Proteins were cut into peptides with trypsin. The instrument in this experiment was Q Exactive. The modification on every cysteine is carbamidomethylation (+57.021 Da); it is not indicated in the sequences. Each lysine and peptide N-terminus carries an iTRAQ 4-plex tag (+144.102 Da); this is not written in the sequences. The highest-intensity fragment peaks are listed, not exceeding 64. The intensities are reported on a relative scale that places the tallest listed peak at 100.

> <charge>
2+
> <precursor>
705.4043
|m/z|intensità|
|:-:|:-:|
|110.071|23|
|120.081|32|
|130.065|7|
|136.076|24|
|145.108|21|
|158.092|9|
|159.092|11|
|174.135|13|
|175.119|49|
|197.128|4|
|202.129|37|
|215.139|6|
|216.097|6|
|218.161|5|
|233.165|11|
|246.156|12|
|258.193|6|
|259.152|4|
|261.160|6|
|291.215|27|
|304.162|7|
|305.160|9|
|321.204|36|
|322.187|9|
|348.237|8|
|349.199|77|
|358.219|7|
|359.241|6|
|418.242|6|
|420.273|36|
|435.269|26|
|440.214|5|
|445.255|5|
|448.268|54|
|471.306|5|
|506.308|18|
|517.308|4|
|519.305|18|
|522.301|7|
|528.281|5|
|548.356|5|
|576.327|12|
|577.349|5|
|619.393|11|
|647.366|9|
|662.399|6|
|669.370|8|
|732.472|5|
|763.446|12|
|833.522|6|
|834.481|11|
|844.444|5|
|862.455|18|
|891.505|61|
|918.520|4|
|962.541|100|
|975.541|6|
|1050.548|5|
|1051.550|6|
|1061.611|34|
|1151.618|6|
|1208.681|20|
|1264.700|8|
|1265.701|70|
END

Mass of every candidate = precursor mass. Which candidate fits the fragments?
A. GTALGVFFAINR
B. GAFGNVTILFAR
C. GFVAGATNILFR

GFVAGATNILFR, listed as C. b and y ions matched to peaks: 3 for A, 6 for B and 19 for C.

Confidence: 0.99
Labelled peaks: 175.119 is y1; 322.187 is y2; 435.269 is y3; 548.356 is y4; 662.399 is y5; 763.446 is y6; 834.481 is y7; 891.505 is y8; 962.541 is y9; 1061.611 is y10; 1208.681 is y11; 202.129 is b1; 349.199 is b2; 448.268 is b3; 519.305 is b4; 576.327 is b5; 647.366 is b6; 862.455 is b8; 975.541 is b9; 158.092 is y1-NH3; 305.160 is y2-NH3; 418.242 is y3-NH3; 522.301 is y10-H2O++; 844.444 is b8-H2O; 174.135 is a1; 321.204 is a2; 420.273 is a3; 216.097 is internal-TN; 233.165 is internal-LF-CO; 261.160 is internal-LF; 120.081 is F immonium; 145.108 is whole tag